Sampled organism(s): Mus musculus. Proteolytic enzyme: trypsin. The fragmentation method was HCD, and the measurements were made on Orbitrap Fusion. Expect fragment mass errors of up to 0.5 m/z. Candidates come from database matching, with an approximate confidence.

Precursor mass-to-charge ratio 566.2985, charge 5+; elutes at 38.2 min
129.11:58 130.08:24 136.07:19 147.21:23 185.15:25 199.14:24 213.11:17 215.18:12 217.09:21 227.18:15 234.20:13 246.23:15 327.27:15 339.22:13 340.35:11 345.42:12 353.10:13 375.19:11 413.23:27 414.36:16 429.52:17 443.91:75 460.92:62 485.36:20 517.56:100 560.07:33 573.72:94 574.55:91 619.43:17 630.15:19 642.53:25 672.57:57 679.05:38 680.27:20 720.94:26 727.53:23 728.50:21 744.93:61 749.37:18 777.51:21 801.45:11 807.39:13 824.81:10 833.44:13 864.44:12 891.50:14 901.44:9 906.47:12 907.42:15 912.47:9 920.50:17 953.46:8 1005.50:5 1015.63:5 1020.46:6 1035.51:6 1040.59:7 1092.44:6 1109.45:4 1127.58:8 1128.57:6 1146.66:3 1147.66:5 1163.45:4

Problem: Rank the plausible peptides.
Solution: RQQPAPAHFLPIQSESSTFDRVTSK [0.99]

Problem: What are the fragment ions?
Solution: 517.56 is b9++; 573.72 is b10++; 443.91 is b8++; 129.11 is a1 or y1-H2O; 672.57 is y12++; 679.05 is b12++; 413.23 is b3; 147.21 is y1; 727.53 is y13-H2O++; 217.09 is y2-NH3; 777.51 is b14-H2O++; 749.37 is b7; 891.50 is y24+++; 234.20 is y2; 375.19 is b7++; 1127.58 is y10; 953.46 is y8; 1040.59 is y9; 1005.50 is a9; 1015.63 is b9-H2O; 1109.45 is y10-H2O; 1146.66 is b10

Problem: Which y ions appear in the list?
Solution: y1, y2, y8, y9, y10, y12 and y24.

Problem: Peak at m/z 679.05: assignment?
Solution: The ion at m/z 679.05 is b12++, corresponding to the first 12 residues (RQQPAPAHFLPI), charge 2+.

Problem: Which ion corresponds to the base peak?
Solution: Identity of m/z 517.56: b9++ - the first 9 residues (RQQPAPAHF), charge 2+.